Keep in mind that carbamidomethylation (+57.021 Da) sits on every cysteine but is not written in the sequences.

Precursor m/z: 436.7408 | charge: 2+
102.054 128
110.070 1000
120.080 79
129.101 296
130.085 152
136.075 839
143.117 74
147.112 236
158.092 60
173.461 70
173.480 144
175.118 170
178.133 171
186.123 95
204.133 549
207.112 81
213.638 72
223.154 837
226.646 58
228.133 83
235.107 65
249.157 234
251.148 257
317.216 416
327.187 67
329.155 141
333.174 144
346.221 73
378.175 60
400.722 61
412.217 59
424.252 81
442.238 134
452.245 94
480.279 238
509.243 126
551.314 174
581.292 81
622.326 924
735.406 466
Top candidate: HILNYGR (0.98)
Explained intensity: 54% | Bond coverage: 4 of 6 | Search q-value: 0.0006 | Organism: Labeo rohita | Order not shown by the fragments: N4-G6
Peak identities: {"175.118": "y1", "509.243": "y4", "622.326": "y5", "735.406": "y6", "251.148": "b2", "158.092": "y1-NH3", "378.175": "y3-NH3", "346.221": "b3-H2O", "223.154": "a2", "228.133": "internal LN", "110.070": "immonium H", "136.075": "immonium Y"}

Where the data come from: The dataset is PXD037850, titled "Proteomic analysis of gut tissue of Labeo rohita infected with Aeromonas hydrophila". Source organism: Labeo rohita. Sample details: material: intestine tissue; treatment: vehicle (PBS injection); time: 48 hours post infection. The digestion used trypsin. Fragment spectra were generated by HCD and measured on Orbitrap Fusion.